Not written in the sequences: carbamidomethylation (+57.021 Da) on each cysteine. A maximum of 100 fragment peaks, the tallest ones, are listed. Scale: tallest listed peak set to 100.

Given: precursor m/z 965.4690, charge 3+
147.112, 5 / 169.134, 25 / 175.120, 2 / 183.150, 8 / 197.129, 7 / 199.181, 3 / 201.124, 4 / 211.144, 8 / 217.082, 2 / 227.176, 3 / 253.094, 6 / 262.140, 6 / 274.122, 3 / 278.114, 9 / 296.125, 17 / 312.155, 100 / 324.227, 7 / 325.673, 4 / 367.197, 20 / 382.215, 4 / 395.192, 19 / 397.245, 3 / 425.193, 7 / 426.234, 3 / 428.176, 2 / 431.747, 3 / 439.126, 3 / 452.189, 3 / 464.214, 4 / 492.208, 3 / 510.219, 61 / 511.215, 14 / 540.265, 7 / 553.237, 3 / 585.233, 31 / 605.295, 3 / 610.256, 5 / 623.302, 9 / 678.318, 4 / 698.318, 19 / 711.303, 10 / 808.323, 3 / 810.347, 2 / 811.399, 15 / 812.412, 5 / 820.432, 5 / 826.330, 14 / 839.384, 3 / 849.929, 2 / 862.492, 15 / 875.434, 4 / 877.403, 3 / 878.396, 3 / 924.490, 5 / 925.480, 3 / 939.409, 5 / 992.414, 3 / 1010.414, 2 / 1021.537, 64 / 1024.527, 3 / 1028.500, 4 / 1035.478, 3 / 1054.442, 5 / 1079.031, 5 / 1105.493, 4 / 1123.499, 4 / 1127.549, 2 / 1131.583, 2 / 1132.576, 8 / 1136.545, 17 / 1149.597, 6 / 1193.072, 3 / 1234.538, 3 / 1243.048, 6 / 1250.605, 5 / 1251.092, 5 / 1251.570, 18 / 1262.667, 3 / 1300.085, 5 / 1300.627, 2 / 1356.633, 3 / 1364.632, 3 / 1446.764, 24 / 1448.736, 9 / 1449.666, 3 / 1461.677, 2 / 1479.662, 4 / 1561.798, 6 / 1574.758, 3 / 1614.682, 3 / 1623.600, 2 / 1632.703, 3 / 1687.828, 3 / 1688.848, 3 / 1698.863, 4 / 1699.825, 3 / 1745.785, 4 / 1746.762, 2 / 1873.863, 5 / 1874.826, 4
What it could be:
  [Gln->pyro-Glu]-QSPVDIDTGTAQHDPSLQPLLICYDK	99%
Calculated monoisotopic mass: 2893.3804 Da; Intensity explained: 72%; Order not shown by the fragments: Q1-P3, G9-Q12, P15-S16, C23-Y24
Annotated peaks:
147.112  y1
169.134  internal PV-CO
183.150  internal PL-CO
197.129  internal PV
199.181  internal LL-CO
201.124  internal SL
211.144  internal PL
217.082  internal DT
227.176  internal LL
253.094  internal HD
262.140  y2
274.122  internal IC
278.114  b3-H2O
296.125  b3
312.155  internal PVD
324.227  internal PLL
367.197  a4
395.192  b4
426.234  internal PSLQ
439.126  internal CYD
452.189  internal AQHD
492.208  b5-H2O
510.219  b5
540.265  internal PVDID
585.233  y4
605.295  b6-H2O
623.302  b6
698.318  y5
811.399  y6
839.384  b8
849.929  y14++
878.396  b9-H2O
924.490  y7
1021.537  y8
1028.500  y18++
1079.031  y19++
1127.549  y20-H2O++
1131.583  y9-H2O
1132.576  y9-NH3
1136.545  y20++
1149.597  y9
1193.072  y21++
1250.605  y22++
1262.667  y10
1446.764  y12
1561.798  y13
1614.682  b16-H2O
1632.703  b16
1698.863  y14
1745.785  b17
1873.863  b18

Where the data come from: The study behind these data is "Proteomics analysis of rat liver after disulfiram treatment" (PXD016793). The analysed material came from Rattus norvegicus. Experimental condition: strain: Sprague-Dawley; material: liver; treatment: disulfiram; dose: 100 mg/kg body weight; medium: standard diet; time: 12 weeks. Peptides were produced with trypsin as the protease. Mass spectrometer Q Exactive, fragmentation HCD.